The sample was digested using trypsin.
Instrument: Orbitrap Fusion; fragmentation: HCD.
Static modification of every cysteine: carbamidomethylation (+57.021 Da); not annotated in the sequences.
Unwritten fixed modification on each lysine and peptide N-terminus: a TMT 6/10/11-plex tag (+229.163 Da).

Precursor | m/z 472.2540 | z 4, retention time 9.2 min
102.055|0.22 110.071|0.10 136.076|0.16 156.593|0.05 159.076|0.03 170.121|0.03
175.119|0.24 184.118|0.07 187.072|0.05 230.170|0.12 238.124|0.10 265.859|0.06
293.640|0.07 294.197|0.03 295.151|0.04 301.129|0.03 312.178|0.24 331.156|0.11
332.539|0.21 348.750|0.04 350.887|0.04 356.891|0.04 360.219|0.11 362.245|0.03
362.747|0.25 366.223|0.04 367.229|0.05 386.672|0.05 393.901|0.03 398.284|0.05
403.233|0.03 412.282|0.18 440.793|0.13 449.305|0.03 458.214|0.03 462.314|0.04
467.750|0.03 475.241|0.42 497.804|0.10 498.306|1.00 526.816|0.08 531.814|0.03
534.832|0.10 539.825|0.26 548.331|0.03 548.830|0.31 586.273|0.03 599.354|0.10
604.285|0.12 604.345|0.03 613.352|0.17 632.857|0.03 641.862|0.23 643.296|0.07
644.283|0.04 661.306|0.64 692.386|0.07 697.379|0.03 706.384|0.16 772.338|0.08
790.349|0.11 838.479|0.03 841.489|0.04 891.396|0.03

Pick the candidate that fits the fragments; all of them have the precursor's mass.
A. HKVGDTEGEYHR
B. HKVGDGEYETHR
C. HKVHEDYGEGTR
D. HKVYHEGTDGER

Result: A, HKVGDTEGEYHR. Matched ions (b and y): 23 for A, 13 for B, 5 for C and 5 for D.

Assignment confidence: very strong
Ion assignments: immonium E at 102.055, immonium H at 110.071, immonium Y at 136.076, y2++ at 156.593, internal EG-CO at 159.076, y1 at 175.119, b1++ at 184.118, internal EG at 187.072, intact tag at 230.170, y3++ at 238.124, y4-H2O++ at 293.640, b4+++ at 294.197, y2-NH3 at 295.151, internal YH at 301.129, y2 at 312.178, y5++ at 331.156, b5+++ at 332.539, b2++ at 362.747, b6+++ at 366.223, b1 at 367.229, y6-H2O++ at 386.672, b3++ at 412.282, b4++ at 440.793, y3-NH3 at 458.214, precursor-H2O++++ at 467.750, y3 at 475.241, b5++ at 498.306, b6-H2O++ at 539.825, b6++ at 548.830, y4-H2O at 586.273, y4 at 604.285, b7-H2O++ at 604.345, b7++ at 613.352, b8-H2O++ at 632.857, b8++ at 641.862, y5-H2O at 643.296, y5-NH3 at 644.283, y5 at 661.306, b9-H2O++ at 697.379, b9++ at 706.384, y6-H2O at 772.338, y6 at 790.349, y7 at 891.396